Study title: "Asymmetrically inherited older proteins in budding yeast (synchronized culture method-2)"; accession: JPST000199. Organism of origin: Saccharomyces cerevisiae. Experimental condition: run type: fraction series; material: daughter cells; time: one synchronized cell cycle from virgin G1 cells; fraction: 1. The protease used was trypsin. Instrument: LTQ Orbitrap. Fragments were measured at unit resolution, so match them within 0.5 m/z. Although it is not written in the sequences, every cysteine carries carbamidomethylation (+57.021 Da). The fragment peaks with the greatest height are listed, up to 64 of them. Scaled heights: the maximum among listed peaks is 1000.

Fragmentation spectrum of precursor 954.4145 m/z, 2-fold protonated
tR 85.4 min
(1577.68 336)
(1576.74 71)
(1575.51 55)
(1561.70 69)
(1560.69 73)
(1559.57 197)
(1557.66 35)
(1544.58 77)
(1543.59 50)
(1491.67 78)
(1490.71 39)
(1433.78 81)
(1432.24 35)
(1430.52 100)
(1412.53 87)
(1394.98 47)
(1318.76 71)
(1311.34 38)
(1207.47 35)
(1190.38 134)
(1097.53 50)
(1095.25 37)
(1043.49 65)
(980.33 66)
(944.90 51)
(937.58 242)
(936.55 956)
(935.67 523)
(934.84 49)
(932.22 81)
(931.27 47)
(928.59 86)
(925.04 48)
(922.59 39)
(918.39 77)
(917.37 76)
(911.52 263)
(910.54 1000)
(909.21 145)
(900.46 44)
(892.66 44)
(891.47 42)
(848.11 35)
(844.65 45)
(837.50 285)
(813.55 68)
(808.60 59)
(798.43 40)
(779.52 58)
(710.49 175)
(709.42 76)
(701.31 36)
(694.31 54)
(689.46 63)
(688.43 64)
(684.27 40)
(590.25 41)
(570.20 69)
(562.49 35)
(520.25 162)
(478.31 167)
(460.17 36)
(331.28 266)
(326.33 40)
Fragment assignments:
m/z 813.55: y7
m/z 928.59: y8 +D
m/z 1043.49: y9 +D
m/z 1190.38: y10 +F
m/z 1318.76: y11 +Q
m/z 1433.78: y12 +D
m/z 590.25: b4
m/z 980.33: b7 +QFD
m/z 910.54: y8-H2O
m/z 701.31: b5-NH3
m/z 1207.47: b9-NH3
m/z 837.50: a6
m/z 911.52: y8-H2O isotope
Rank 1: WCQDQFDDESLFPSK(+6.02)
Certainty: 0.99
Alternative assignments: none close
Molecular formula: C78[13C]6H116N20O29S; Error: +0.3 ppm; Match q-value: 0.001; Protein match: DBF2 kinase activator protein MOB1 (MOB1, P40484); Position in protein: 220-234; Species: Saccharomyces cerevisiae; Order not fixed by the main ion series: W1-Q3, E9-K15